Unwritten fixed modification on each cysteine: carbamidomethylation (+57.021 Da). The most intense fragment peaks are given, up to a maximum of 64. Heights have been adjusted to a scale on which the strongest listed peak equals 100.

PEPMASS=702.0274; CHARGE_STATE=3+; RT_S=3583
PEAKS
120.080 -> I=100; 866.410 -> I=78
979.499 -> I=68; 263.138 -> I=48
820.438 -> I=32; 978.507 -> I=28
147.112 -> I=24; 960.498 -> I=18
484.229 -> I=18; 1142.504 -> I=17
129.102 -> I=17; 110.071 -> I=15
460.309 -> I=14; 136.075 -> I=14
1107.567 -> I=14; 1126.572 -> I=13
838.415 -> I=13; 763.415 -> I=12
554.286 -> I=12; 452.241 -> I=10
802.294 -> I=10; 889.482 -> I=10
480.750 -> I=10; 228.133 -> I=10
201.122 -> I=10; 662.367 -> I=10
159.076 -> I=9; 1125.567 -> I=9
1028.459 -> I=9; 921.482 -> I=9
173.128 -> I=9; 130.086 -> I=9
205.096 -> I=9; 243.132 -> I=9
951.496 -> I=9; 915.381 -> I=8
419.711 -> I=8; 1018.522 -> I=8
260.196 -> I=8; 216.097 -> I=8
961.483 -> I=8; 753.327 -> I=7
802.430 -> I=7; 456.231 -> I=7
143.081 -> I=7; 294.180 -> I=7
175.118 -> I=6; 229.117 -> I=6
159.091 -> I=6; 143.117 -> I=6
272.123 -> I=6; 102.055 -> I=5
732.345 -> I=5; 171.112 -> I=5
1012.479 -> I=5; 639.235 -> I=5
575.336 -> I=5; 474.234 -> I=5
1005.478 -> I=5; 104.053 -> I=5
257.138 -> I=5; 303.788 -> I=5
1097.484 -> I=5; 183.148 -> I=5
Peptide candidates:
* AQFHPDGLIFGTGTSDSLIK, probability 0.99
Modified residues: none; Molecular formula: C95H146N24O30; Theoretical neutral mass: 2103.0637 Da; Precursor error: -1.6 ppm; Backbone bonds with an ion: 13 of 19; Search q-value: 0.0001; Source protein: Pre-mRNA-processing factor 19 (LOC116308026, A0A6P8JCD1); Residues: 466-485; Measured neutral mass: 2103.060 Da; Peptide ends: one end was not made by the enzyme; Residues the ladder does not order: A1-H4, P5-G7, S17-L18
Peaks accounted for: 120.080 [immonium F], 866.410 [b8], 979.499 [b9], 820.438 [y8], 978.507 [y10], 147.112 [y1], 960.498 [y10-H2O], 484.229 [b4], 129.102 [y1-H2O], 110.071 [immonium H], 460.309 [y4], 1107.567 [y11-H2O], 1126.572 [b10], 838.415 [a8], 763.415 [y7], 554.286 [y11-H2O 2+], 452.241 [y9-H2O 2+], 480.750 [y10-H2O 2+], 201.122 [internal SL], 662.367 [y6], 159.076 [internal GT], 1125.567 [y11], 921.482 [y9], 173.128 [internal SL-CO], 130.086 [y1-NH3], 205.096 [internal FG], 951.496 [a9], 260.196 [y2], 216.097 [internal GTG], 961.483 [b9-H2O], 753.327 [b7], 802.430 [y8-H2O], 456.231 [a4], 143.117 [internal GL-CO], 171.112 [internal GL], 575.336 [y5]

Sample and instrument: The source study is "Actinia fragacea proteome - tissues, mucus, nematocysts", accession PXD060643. The sample is from Actinia fragacea. Conditions of this sample: extract: SDT buffer protein extract, trypsin digest. The enzyme used for digestion was trypsin. Instrument used: Q Exactive HF. Fragmentation used: HCD.